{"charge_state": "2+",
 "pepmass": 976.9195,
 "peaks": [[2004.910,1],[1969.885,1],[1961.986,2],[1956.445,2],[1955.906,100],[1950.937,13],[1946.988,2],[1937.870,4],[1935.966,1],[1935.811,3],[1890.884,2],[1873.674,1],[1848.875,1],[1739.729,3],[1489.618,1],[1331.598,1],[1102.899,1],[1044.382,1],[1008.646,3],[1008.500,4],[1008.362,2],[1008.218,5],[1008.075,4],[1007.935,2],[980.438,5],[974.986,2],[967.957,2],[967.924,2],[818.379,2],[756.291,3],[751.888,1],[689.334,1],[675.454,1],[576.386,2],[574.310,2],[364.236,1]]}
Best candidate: VNYSC[Carbamidomethyl]PNHYEDYVHR (prob. 0.90)
Molecular formula: C85H117N25O27S
Precursor mass error: -1.4 ppm
Explained intensity: 7%
Cleavages seen: 5 of 14
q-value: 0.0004
Protein: Probable ATP-dependent RNA helicase DDX46 (Ddx46, Q569Z5)
Measured neutral mass: 1951.824 Da
Order not fixed by the main ion series: V1-N2, Y3-S4, C5-Y9, Y12-R15
Peak assignments:
  574.310 y4
  689.334 y5
  818.379 y6
  1489.618 y11
  1739.729 y13
  967.924 precursor-H2O^2+

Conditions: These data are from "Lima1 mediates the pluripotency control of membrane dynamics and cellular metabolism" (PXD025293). Organism(s): Mus musculus. The sample: treatment: proximity-dependent biotinylation of Lima1 interactors; extract: anti-biotin antibody enrichment of biotinylated peptides. Proteolysis was carried out with trypsin. The instrument used was timsTOF Pro. Fragments with a clear isotope pattern were recalculated as singly charged ions.